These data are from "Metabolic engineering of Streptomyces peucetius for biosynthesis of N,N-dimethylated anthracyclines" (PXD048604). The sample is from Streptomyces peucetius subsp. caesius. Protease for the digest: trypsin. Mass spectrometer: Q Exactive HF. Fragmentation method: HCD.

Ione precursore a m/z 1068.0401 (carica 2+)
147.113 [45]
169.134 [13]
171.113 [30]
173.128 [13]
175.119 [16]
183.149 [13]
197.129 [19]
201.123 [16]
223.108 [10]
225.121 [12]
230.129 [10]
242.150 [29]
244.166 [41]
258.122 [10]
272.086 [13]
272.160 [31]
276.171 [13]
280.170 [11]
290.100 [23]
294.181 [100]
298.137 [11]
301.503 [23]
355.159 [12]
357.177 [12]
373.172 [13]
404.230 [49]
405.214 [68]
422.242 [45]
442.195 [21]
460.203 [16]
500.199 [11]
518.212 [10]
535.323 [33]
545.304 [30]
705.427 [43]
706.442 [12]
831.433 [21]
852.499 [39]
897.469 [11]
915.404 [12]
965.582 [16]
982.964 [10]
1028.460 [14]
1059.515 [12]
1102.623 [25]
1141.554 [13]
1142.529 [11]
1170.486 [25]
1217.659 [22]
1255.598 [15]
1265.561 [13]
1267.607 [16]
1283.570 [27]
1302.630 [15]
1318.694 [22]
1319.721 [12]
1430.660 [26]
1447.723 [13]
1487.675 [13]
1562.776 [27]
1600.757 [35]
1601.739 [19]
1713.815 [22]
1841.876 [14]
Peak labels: 147.11 (y1 +K) | 294.18 (y2 +F) | 422.24 (y3 +Q) | 535.32 (y4 +I) | 705.43 (y6 +GL) | 852.50 (y7 +F) | 965.58 (y8 +L) | 1102.62 (y9 +H) | 1217.66 (y10 +D) | 1318.69 (y11 +T) | 1562.78 (y13 +DE) | 982.96 (y17++) | 171.11 (b2 +GI) | 373.17 (b4 +SD) | 460.20 (b5 +S) | 1170.49 (b11) | 1283.57 (b12 +L) | 1430.66 (b13 +F) | 1487.68 (b14 +G) | 1600.76 (b15 +L) | 1713.82 (b16 +I) | 1841.88 (b17 +Q) | 276.17 (y2-H2O) | 404.23 (y3-H2O) | 405.21 (y3-NH3) | 355.16 (b4-H2O) | 442.20 (b5-H2O) | 1265.56 (b12-H2O) | 1059.52 (parent-NH3++) | 173.13 (internal IS-CO) | 201.12 (internal IS) | 242.15 (internal IQ) | 272.09 (internal SDS-H2O) | 290.10 (internal SDS)
Proposed sequence: GISDSLDETDHLFGLIQFK (prob. 99%)
Formula: C96H147N23O32
Error: +3.5 ppm
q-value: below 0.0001
Source protein: Aminoacyltransferase (OGH68_18515, A0ABY6I980)